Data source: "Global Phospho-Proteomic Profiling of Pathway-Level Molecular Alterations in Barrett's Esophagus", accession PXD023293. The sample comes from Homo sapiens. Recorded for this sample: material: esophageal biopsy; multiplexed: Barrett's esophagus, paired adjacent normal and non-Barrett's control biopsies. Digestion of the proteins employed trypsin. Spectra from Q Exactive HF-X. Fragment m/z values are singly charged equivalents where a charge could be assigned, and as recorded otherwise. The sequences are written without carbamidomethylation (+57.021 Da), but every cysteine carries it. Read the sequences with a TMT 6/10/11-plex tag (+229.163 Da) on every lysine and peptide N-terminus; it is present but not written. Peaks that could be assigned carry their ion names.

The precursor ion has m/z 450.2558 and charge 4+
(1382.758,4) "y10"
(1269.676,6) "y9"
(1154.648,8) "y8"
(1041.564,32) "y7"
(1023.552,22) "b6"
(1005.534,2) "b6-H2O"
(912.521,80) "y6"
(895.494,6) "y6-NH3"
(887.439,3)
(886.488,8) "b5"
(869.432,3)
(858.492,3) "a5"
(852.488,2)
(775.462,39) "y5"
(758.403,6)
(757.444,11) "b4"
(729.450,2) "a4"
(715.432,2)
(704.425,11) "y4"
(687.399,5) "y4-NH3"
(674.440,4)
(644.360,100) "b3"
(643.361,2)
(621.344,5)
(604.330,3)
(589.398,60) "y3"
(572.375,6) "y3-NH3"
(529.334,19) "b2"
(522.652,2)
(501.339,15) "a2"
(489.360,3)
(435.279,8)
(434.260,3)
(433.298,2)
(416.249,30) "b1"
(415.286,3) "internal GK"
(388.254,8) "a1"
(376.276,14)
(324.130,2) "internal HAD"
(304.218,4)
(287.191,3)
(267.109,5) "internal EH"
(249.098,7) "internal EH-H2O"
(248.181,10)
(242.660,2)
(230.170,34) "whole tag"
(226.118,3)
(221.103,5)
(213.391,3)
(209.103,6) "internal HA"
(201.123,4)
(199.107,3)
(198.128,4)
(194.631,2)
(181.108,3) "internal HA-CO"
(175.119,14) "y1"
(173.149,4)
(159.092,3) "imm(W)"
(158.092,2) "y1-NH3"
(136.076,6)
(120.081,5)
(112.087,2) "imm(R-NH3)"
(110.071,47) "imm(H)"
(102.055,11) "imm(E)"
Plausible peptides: {"WLDIEHADGKR": 0.99}
Mods: only the fixed ones
Molecular formula: C75[13C]8H130N20[15N]2O22
Theoretical neutral mass: 1796.9939 Da
Error: +0.1 ppm
Matched intensity: 83%
Cleavages seen: 9 of 10
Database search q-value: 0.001
Source protein: Neutral alpha-glucosidase AB (GANAB, Q14697)
Stretches of unproven order: G9-K10